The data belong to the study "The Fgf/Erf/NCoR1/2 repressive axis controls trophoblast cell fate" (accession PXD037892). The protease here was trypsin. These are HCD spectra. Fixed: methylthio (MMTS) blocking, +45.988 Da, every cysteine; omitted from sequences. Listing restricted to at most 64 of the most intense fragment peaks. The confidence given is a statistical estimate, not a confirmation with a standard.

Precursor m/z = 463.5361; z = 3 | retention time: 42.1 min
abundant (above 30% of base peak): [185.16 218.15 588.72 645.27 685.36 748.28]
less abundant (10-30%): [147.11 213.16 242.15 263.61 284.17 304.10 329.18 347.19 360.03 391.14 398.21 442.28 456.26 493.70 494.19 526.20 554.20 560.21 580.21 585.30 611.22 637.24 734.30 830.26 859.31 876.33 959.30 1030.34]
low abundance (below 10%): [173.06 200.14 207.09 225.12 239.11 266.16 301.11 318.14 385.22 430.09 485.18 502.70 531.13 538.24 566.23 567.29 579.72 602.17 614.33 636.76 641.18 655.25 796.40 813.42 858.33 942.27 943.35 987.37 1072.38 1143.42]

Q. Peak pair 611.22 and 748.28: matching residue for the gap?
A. A residue mass of 137.06, that of histidine (H), matches the observed gap of 137.06.

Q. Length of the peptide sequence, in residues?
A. Its length is 12 residues.

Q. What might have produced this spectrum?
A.
- VLGDQQHCDEAK - confident

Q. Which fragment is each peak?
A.
| m/z | ion |
|---|---|
| 147.11 | y1 |
| 173.06 | int. GD |
| 185.16 | a2 |
| 200.14 | y2-18 |
| 213.16 | b2 |
| 218.15 | y2 |
| 301.11 | int. GDQ |
| 329.18 | y3-18 |
| 347.19 | y3 |
| 493.70 | y8-18(2+) |
| 494.19 | y8-17(2+) |
| 502.70 | y8(2+) |
| 531.13 | int. HCDE |
| 560.21 | y9(2+) |
| 579.72 | y10-18(2+) |
| 580.21 | y10-17(2+) |
| 588.72 | y10(2+) |
| 611.22 | y5 |
| 636.76 | y11-17(2+) |
| 645.27 | y11(2+) |
| 748.28 | y6 |
| 858.33 | y7-18 |
| 859.31 | y7-17 |
| 876.33 | y7 |
| 987.37 | y8-17 |

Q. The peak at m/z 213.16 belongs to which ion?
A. Peak m/z 213.16 -> b2: the first 2 residues (VL), charge 1+.